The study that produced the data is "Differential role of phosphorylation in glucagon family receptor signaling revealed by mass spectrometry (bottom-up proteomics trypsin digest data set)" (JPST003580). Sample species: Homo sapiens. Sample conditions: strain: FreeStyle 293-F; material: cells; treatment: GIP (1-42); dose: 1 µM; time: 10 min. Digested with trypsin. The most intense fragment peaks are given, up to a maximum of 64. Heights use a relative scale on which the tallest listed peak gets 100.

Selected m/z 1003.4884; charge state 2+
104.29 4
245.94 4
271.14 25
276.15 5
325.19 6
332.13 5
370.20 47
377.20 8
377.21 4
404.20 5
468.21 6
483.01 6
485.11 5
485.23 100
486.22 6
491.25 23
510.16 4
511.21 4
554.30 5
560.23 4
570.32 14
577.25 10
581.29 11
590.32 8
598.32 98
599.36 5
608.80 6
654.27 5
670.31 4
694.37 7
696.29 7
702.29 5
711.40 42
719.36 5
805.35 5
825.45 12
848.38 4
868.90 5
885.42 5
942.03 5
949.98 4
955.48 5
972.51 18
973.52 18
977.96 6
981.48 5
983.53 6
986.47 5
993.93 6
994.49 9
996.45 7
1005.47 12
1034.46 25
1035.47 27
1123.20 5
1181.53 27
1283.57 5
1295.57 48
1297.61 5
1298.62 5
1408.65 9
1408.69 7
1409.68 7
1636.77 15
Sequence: (+57.02)-VNVDIINFGEEEVNTEK - 75%
Neutral mass: 2004.962 Da
Peak identities: 377.20 [y3+], 491.25 [y4+], 590.32 [y5+], 719.36 [y6+], 1034.46 [y9+], 1181.53 [y10+], 1295.57 [y11+], 1408.65 [y12+], 1636.77 [y14+], 271.14 [b2+], 370.20 [b3+], 485.23 [b4+], 598.32 [b5+], 711.40 [b6+], 825.45 [b7+], 972.51 [b8+], 468.21 [b4-NH3+], 581.29 [b5-NH3+], 694.37 [b6-NH3+], 955.48 [b8-NH3+], 570.32 [a5+], 994.49 [precursor-H2O++], 973.52 [b8+ M+1], 1035.47 [y9+ M+1]